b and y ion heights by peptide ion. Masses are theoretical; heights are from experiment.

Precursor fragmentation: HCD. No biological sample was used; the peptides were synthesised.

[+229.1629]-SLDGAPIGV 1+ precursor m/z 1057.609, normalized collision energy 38
175.108   2 "y2" | 288.192   4 "y3" | 317.202   50 "b1" | 385.245   12 "y4" | 430.286   19 "b2" | 456.282   1 "y5" | 545.313   100 "b3" | 602.335   91 "b4" | 673.372   54 "b5" | 770.425   10 "b6" |
883.509   4 "b7" | 940.530   2 "b8"

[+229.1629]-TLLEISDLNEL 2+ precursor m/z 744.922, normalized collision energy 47
132.102   8 "y1" | 331.218   39 "b1" | 444.302   63 "b2" | 557.386   61 "b3" | 686.429   100 "b4" | 799.513   8 "b5" | 886.545   4 "b6" | 1001.572   19 "b7"

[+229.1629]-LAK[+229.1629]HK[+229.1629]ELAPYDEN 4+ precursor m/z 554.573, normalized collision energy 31
133.061   27 "y1" | 262.103   2 "y2" | 386.278   1 "b3^2" | 422.627   2 "b5^3" | 454.808   1 "b4^2" | 465.641   9 "b6^3" | 503.336   21 "b7^3" | 527.015   100 "b8^3" | 559.366   6 "b9^3" | 613.720   23 "b10^3" |
637.246   4 "y5" | 652.062   86 "b11^3" | 695.077   48 "b12^3" | 754.500   1 "b7^2" | 790.019   4 "b8^2"

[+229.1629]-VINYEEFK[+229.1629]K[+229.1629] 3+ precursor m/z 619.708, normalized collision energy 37
329.239   100 "b1" | 376.276   62 "y1" | 440.805   48 "y3^2" | 442.323   32 "b2" | 505.326   31 "y4^2" | 556.366   32 "b3" | 569.847   13 "y5^2" | 651.379   21 "y6^2" | 708.400   55 "y7^2" | 719.429   19 "b4" |
733.534   12 "y2" | 741.424   11 "b8^2" | 764.942   81 "y8^2" | 848.472   26 "b5" | 977.514   29 "b6" | 1138.687   16 "y5" | 1415.793   12 "y7"

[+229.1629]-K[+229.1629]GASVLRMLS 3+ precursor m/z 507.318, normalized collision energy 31
106.050   2 "y1" | 219.134   5 "y2" | 294.218   11 "b1^2" | 322.728   4 "b2^2" | 358.247   10 "b3^2" | 401.763   9 "b4^2" | 451.297   34 "b5^2" | 507.839   100 "b6^2" | 585.890   3 "b7^2" | 619.360   3 "y5" |
718.428   3 "y6" | 805.460   5 "y7" | 933.519   4 "y9"